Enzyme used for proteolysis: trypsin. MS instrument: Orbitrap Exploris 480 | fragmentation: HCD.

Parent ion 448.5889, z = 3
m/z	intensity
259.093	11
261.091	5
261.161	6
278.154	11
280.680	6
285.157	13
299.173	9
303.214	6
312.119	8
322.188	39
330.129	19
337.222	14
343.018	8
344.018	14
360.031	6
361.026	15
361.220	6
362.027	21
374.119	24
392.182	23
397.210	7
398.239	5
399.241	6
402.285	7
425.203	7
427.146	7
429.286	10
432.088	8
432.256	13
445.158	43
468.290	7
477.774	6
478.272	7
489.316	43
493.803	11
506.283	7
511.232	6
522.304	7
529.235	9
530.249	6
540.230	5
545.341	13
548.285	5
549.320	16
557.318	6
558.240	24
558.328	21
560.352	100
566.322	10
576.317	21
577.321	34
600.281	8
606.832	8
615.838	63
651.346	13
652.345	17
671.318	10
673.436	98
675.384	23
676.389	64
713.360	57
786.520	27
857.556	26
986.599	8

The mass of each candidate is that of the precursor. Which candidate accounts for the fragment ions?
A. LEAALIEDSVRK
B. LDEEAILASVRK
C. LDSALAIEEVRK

Answer: B
Looking at matched b and y ions, we get 4 for A, 16 for B and 4 for C.

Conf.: almost certain, 99%
Fragment assignments:
303.214: y2 +RK
402.285: y3 +V
489.316: y4 +S
560.352: y5 +A
280.680: y5^2
673.436: y6 +L
337.222: y6^2
786.520: y7 +I
857.556: y8 +A
429.286: y8^2
986.599: y9 +E
493.803: y9^2
558.328: y10^2 +E
615.838: y11^2 +D
558.240: b5
671.318: b6 +I
549.320: y10-18^2
606.832: y11-18^2
540.230: b5-18
530.249: a5
259.093: int EE
312.119: int EEA-18
330.129: int EEA
374.119: int DEE
445.158: int DEEA